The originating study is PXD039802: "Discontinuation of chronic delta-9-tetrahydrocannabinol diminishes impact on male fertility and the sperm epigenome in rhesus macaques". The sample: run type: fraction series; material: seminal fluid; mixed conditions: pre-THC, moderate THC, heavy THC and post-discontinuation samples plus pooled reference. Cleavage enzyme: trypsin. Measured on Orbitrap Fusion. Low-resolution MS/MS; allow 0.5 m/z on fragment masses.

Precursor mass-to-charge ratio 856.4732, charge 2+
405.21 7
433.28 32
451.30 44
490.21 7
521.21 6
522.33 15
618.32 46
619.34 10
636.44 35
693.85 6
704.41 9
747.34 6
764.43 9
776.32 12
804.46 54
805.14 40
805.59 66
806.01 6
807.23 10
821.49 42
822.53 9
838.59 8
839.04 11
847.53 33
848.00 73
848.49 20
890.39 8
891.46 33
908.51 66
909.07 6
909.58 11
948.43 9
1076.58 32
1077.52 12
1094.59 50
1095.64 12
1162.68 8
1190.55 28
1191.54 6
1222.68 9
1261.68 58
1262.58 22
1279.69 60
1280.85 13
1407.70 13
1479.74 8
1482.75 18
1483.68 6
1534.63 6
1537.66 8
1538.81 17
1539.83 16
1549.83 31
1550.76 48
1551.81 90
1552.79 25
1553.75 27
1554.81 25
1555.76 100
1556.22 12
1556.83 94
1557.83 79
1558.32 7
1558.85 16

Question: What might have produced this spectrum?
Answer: (+304.21)-QGQWSGQNAK(+304.21)
How sure: high, 99%
Not ruled out: none in contention

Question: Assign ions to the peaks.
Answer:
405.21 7 a(1)
433.28 32 b(1)
451.30 44 y(1)
490.21 7 b(2)
521.21 6 unknown
522.33 15 y(2)
618.32 46 b(3)
619.34 10 unknown
636.44 35 y(3)
693.85 6 unknown
704.41 9 unknown
747.34 6 y(4)-17
764.43 9 y(4)
776.32 12 unknown
804.46 54 b(4)
805.14 40 unknown
805.59 66 unknown
806.01 6 unknown
807.23 10 unknown
821.49 42 y(5)
822.53 9 y(5) M+1
838.59 8 unknown
839.04 11 unknown
847.53 33 precursor-18^2
848.00 73 unknown
848.49 20 unknown
890.39 8 unknown
891.46 33 b(5)
908.51 66 y(6)
909.07 6 unknown
909.58 11 unknown
948.43 9 b(6)
1076.58 32 b(7)
1077.52 12 unknown
1094.59 50 y(7)
1095.64 12 y(7) M+1
1162.68 8 a(8)
1190.55 28 b(8)
1191.54 6 b(8) M+1
1222.68 9 y(8)
1261.68 58 b(9)
1262.58 22 b(9) M+1
1279.69 60 y(9)
1280.85 13 y(9) M+1
1407.70 13 unknown
1479.74 8 unknown
1482.75 18 unknown
1483.68 6 unknown
1534.63 6 unknown
1537.66 8 unknown
1538.81 17 unknown
1539.83 16 unknown
1549.83 31 unknown
1550.76 48 unknown
1551.81 90 unknown
1552.79 25 unknown
1553.75 27 unknown
1554.81 25 unknown
1555.76 100 unknown
1556.22 12 unknown
1556.83 94 unknown
1557.83 79 unknown
1558.32 7 unknown
1558.85 16 unknown

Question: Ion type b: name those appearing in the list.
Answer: b1, b2, b3, b4, b5, b6, b7, b8 and b9.

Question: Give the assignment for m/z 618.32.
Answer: The identity of the m/z 618.32 peak is b(3): the first 3 residues (QGQ), charge 1+.

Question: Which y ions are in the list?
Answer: y1, y2, y3, y4, y5, y6, y7, y8 and y9.

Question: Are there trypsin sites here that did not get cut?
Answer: There are none.